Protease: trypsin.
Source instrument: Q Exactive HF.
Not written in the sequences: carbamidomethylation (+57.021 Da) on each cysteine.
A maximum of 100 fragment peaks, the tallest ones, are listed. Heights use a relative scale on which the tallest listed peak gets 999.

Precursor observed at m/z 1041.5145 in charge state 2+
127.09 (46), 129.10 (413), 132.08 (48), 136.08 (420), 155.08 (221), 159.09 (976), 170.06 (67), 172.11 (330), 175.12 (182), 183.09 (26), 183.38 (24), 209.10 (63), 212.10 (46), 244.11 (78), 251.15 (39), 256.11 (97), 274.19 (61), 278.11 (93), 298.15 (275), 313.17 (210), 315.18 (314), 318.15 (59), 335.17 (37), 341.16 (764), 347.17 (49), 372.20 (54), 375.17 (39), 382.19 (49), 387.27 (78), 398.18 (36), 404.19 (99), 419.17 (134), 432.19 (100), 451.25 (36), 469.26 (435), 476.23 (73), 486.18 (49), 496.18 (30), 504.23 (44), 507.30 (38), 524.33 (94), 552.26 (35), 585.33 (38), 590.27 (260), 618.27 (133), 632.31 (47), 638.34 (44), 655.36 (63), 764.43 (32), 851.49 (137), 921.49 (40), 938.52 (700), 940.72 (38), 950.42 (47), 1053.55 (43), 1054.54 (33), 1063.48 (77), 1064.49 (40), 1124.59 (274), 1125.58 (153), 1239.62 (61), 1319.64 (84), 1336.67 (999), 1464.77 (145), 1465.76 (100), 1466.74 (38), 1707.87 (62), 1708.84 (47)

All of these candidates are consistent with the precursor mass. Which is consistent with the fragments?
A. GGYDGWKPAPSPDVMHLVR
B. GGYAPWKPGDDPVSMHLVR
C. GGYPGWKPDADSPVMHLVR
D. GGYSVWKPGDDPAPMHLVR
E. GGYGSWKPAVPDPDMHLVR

C (GGYPGWKPDADSPVMHLVR).

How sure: 99%
What each peak is: internal-PG-CO (127.09) | Y immonium (136.08) | internal-PG (155.08) | W immonium (159.09) | y1 (175.12) | internal-GW (244.11) | internal-HL (251.15) | y2 (274.19) | b3 (278.11) | internal-WK (315.18) | internal-GYP (318.15) | internal-PGW (341.16) | a4 (347.17) | internal-GWK (372.20) | b4 (375.17) | internal-MHL (382.19) | y3 (387.27) | a5 (404.19) | b5 (432.19) | internal-PGWK (469.26) | internal-PDADS (486.18) | internal-YPGW (504.23) | y4-NH3 (507.30) | y4 (524.33) | a6 (590.27) | b6 (618.27) | y5-NH3 (638.34) | y5 (655.36) | y7 (851.49) | y8-NH3 (921.49) | y8 (938.52) | y9 (1053.55) | y10 (1124.59) | y11 (1239.62) | y12-NH3 (1319.64) | y12 (1336.67) | y13 (1464.77) | y15 (1707.87)